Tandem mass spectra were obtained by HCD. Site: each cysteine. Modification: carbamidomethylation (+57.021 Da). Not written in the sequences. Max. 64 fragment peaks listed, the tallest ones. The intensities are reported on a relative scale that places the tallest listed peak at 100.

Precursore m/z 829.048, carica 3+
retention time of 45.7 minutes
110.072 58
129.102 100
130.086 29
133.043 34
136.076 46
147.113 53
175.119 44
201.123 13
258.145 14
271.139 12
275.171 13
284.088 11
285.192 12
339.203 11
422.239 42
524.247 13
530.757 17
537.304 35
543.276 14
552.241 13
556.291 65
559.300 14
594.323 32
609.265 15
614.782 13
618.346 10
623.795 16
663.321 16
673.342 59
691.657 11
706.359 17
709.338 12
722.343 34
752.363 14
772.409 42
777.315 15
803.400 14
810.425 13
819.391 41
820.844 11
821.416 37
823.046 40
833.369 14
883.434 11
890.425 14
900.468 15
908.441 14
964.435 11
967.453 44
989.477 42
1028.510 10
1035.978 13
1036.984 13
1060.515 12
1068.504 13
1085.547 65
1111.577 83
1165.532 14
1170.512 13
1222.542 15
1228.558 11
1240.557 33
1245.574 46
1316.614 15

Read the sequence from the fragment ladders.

The 3+ precursor at m/z 829.048 corresponds to a neutral mass of 2484.122 Da.

y series read C-terminus first; origin at water plus a proton (19.018):
y1 147.113: +128.095 = K
y2 275.171: +128.058 = Q
y3 422.239: +147.068 = F
y4 559.300: +137.061 = H
y5 673.342: +114.042 = N
y6 772.409: +99.067 = V
y7 900.468: +128.059 = Q
y8 1028.510: +128.042 = Q
y9 1085.547: +57.037 = G
y10 1245.574: +160.027 = C(+57.02)
y11 1316.614: +71.040 = A
What remains between the final y ion and the whole peptide (MH+)? 1168.52 = residues not identified by this step

In the b series, reading runs from the N-terminus and begins at a proton (1.007):
b ion 552.241: +551.234 = residues not identified by this step
b ion 609.265: +57.024 = G
b ion 722.343: +113.078 = L/I
b ion 821.416: +99.073 = V
b ion 908.441: +87.025 = S
b ion 1240.557: +332.116 = residues not identified by this step

The complement of y 1316.614 lies 261.08 from b 908.441: a gap that may be C(+57.02) + T, or M(+15.99) + N (this step gives no order)

These singly charged ions give only part of the sequence: <gap 551.234>GLVS<gap 261.08>ACGQQVNHFQK. Mass does not tell L from I, so L stands for either.

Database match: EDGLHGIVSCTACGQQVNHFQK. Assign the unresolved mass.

Gap 551.234 -> EDGLH (551.234)
Gap 261.08 -> C[Carbamidomethyl]T (261.078)
Total: 2484.127 Da calculated, 2484.122 Da from the precursor.

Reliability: firm
Ions assigned: y1 147.113, y2 275.171, y3 422.239, y4 559.300, y5 673.342, y6 772.409, y7 900.468, y8 1028.510, y9 1085.547, y9(2+) 543.276, y10 1245.574, y11 1316.614, y12(2+) 709.338, y17(2+) 967.453, y18(2+) 1035.978, b5 552.241, b6 609.265, b7 722.343, b8 821.416, b9 908.441, b12 1240.557, y1-18 129.102, y1-17 130.086, y2-17 258.145, y7-17 883.434, y9-17 1068.504, y10-17 1228.558, y10-17(2+) 614.782, b3-18 284.088, b8-18 803.400, b9-18 890.425, b12-18 1222.542, a5 524.247, parent-18(3+) 823.046, imm(H) 110.072, imm(C(cam)) 133.043